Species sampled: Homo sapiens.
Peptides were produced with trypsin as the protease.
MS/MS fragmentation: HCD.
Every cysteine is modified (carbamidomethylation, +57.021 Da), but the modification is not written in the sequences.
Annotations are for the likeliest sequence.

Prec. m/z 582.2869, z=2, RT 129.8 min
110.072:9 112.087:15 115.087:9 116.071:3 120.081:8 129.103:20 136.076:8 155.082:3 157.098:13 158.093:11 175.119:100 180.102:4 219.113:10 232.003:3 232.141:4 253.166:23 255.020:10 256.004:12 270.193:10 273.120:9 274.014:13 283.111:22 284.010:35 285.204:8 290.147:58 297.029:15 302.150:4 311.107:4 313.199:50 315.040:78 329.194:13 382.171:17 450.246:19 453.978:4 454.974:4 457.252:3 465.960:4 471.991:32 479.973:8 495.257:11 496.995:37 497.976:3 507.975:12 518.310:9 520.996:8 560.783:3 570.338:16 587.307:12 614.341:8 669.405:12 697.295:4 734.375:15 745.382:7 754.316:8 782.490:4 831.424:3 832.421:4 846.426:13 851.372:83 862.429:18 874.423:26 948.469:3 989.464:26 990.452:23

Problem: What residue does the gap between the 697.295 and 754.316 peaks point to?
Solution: A residue mass of 57.021, that of glycine (G), matches the observed gap of 57.021.

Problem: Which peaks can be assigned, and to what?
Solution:
y1: 175.119
y2: 290.147
y5: 697.295
y6: 754.316
y7: 851.372
b1: 157.098
b2: 313.199
b5: 614.341
b6: 745.382
b7: 874.423
y1-NH3: 158.093
y2-NH3: 273.120
y8-NH3: 990.452
b4-NH3: 450.246
a1: 129.103
a2: 285.204
a7: 846.426
int PG: 155.082
int PGF: 302.150
imm. R-NH3: 112.087
imm. F: 120.081

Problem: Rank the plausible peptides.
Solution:
1) [Carbamyl]-LRPGFMEDR, 0.99

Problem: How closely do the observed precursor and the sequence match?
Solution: The theoretical value, m/z 582.2849, yields a relative error of +3.4 ppm.

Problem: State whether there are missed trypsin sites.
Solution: Missed cleavages: none.